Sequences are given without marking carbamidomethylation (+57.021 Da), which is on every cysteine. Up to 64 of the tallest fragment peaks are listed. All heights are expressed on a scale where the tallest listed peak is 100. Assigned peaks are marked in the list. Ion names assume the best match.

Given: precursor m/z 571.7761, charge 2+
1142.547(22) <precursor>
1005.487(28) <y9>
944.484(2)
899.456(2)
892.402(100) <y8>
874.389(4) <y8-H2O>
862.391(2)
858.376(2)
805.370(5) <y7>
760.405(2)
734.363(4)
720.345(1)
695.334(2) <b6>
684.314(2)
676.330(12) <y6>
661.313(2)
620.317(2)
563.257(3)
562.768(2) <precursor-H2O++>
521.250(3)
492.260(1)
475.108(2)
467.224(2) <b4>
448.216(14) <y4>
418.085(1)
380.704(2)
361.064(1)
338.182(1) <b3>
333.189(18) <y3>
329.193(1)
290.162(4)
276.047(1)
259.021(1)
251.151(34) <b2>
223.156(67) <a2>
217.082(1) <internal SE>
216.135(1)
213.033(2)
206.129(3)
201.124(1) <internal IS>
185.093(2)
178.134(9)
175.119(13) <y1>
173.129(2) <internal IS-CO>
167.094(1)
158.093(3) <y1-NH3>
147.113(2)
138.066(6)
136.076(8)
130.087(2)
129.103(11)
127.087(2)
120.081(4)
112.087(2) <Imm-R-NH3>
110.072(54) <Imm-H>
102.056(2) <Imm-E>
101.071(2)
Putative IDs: {"HISELDDSAR": "99%"}
Mods: none | Monoisotopic mass: 1141.5364 Da | Error: +1.1 ppm | Bonds covered: 7 of 9 | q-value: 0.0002 | Protein: Nuclear movement protein, putative (Tb06.4M18.380, Q584U3) | Location: 130-139 | Precursor neutral mass: 1141.538 Da | Residues whose order the peaks leave open: L5-D6, S8-A9

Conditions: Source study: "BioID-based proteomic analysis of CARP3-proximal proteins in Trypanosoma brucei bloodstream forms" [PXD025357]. Sample from Trypanosoma brucei. Sample details: material: cells; time: bloodstream form. The protease used was trypsin. Instrument | Q Exactive. Processing: isotope clusters collapsed and converted to charge 1; other peaks left as measured.